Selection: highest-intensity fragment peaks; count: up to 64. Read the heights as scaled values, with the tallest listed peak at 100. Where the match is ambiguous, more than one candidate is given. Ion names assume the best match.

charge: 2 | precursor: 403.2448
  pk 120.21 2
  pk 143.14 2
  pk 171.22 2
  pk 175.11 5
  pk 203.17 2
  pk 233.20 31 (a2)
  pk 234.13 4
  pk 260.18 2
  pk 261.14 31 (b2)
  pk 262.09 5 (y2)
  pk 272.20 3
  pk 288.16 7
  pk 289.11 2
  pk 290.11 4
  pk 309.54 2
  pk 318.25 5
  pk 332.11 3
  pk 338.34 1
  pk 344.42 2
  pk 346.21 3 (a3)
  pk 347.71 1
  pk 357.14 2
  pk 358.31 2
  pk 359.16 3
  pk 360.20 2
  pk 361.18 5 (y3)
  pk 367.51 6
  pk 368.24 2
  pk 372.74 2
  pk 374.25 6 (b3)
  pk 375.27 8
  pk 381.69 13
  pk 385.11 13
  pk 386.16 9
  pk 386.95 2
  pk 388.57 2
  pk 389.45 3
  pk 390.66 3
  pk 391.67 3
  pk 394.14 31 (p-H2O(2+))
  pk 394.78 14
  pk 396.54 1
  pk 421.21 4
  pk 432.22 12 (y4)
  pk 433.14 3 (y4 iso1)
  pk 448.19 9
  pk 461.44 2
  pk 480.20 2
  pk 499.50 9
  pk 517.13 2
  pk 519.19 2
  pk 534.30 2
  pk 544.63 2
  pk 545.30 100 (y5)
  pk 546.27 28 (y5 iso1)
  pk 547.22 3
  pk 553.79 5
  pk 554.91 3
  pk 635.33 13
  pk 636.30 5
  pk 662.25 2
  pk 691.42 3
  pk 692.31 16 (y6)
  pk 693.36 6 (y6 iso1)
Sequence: IFLAVDK
Estimated probability: 99%
PTMs: none | Chemical formula: C39H64N8O10 | Calculated monoisotopic mass: 804.4745 Da | Share of listed intensity explained: 58% | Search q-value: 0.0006 | Observed mass: 804.475 Da

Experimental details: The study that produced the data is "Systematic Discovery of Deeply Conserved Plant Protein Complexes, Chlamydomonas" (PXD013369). Taxon: Chlamydomonas reinhardtii. Sample details: run type: fraction series; material: whole cells; fraction: 50. Proteolytic enzyme: trypsin. The fragmentation method was CID. Low-resolution MS/MS; allow 0.5 m/z on fragment masses.